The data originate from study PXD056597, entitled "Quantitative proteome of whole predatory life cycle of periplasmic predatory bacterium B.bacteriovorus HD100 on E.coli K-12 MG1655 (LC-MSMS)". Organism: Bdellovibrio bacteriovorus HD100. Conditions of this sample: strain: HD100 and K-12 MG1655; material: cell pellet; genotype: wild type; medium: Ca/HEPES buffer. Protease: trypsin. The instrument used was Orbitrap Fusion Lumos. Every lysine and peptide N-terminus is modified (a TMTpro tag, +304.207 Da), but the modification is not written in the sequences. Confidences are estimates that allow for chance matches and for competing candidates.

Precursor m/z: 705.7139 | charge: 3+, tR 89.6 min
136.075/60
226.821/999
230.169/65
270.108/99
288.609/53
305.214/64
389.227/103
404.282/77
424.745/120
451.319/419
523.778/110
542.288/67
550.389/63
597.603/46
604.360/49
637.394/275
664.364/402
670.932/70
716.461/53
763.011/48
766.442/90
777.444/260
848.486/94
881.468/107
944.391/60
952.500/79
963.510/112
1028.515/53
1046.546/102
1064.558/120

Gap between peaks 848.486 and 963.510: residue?
It works out to 115.024, which fits aspartate (D) (residue mass 115.027).

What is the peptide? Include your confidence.
VMEIADTVADEWK
Chance of being right: 0.99
Could also be: none

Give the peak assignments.
intact tag = 305.214; b(1) = 404.282; y(1) = 451.319; y(2) = 637.394; b(3) = 664.364; y(3) = 766.442; b(4) = 777.444; b(5) = 848.486; y(4) = 881.468; y(5) = 952.500; b(6) = 963.510; b(7)-H2O = 1046.546; b(7) = 1064.558

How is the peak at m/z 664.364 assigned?
The peak at m/z 664.364 is assigned to b(3), which represents the first 3 residues (VME), charge 1+.

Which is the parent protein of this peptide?
Uncharacterized protein (Bd1327, Q6MND1), residues 132 to 144.

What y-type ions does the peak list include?
y1, y2, y3, y4 and y5.

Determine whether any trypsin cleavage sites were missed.
No.